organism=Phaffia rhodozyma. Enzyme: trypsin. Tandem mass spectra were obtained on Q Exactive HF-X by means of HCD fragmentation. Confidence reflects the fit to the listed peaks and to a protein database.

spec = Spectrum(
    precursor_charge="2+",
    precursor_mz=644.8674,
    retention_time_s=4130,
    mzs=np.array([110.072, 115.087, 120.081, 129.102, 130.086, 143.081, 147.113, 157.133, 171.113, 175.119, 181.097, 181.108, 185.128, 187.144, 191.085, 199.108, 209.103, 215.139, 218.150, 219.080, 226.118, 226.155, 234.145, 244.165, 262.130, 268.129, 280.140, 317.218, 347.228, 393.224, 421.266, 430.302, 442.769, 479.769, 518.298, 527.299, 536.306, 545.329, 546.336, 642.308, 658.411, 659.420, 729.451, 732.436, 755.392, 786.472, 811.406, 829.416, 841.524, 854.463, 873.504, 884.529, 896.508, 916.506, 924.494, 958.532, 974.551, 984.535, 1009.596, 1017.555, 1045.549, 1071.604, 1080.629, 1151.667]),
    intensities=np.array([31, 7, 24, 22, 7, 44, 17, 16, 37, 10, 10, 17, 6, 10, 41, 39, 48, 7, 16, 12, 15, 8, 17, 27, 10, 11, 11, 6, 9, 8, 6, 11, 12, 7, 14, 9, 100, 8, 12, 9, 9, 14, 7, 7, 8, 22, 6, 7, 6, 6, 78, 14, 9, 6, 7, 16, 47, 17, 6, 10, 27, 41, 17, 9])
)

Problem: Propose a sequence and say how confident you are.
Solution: HAALFTSTILSK
Probability correct: 99%

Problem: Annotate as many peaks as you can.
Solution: b2 at 209.103, immonium H at 110.072, immonium F at 120.081, y1-H2O at 129.102, y1 at 147.113, a2 at 181.108, y10 at 1080.629, y2 at 234.145, b3 at 280.140, b3-H2O at 262.130, y3 at 347.228, y11 at 1151.667, y8 at 896.508, b4 at 393.224, y1-NH3 at 130.086, b8 at 829.416, b9-H2O at 924.494, b8-H2O at 811.406, y9 at 1009.596
Probably mixed in: SMPTSGAIDLVAK [z=2] - y2 at 218.150, b2 at 219.080, y3 at 317.218, y4 at 430.302, y5 at 545.329, y6 at 658.411, y7 at 729.451, y8 at 786.472, y9 at 873.504, y10 at 974.551, y11 at 1071.604